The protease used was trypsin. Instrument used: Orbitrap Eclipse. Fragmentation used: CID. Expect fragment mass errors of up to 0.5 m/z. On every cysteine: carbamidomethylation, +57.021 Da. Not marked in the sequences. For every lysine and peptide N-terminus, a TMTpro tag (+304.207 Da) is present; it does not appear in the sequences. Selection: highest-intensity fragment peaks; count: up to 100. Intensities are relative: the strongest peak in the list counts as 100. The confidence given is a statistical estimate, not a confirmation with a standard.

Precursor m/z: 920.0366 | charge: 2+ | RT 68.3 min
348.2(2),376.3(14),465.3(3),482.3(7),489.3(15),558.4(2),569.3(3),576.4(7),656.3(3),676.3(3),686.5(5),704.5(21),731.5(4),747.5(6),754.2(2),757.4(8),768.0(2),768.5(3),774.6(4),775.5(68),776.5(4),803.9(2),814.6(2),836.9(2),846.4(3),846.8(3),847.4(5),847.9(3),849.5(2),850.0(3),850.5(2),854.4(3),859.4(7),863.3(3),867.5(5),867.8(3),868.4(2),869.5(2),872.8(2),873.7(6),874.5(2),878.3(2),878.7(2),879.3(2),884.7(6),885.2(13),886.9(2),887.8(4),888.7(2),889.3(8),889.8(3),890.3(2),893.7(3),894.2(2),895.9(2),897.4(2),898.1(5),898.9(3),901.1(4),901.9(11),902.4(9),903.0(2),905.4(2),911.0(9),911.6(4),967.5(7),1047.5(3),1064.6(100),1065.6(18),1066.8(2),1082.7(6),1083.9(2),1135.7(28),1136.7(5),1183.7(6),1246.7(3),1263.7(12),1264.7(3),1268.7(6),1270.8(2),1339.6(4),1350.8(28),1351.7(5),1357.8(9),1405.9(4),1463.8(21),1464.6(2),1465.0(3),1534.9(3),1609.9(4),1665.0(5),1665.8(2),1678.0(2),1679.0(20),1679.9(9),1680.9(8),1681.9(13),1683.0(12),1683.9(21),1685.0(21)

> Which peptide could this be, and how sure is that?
{"ALSQAPPLTSSPPIR": "99%"}

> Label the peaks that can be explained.
348.2 a1; 376.3 b1; 465.3 y4-NH3; 482.3 y4; 489.3 b2; 558.4 b3-H2O; 569.3 y5; 576.4 b3; 656.3 y6; 686.5 b4-H2O; 704.5 b4; 747.5 a5; 775.5 b5; 776.5 b5 isotope; 911.0 precursor-H2O 2+; 967.5 y9; 1064.6 y10; 1082.7 b8; 1135.7 y11; 1136.7 y11 isotope; 1183.7 b9; 1246.7 y12-NH3; 1263.7 y12; 1264.7 y12 isotope; 1270.8 b10; 1350.8 y13; 1351.7 y13 isotope; 1357.8 b11; 1463.8 y14; 1534.9 b13-NH3; 1665.0 b14; 1665.8 b14 isotope

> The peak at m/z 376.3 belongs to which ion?
Identity of m/z 376.3: b1 - the first residue (A), charge 1+.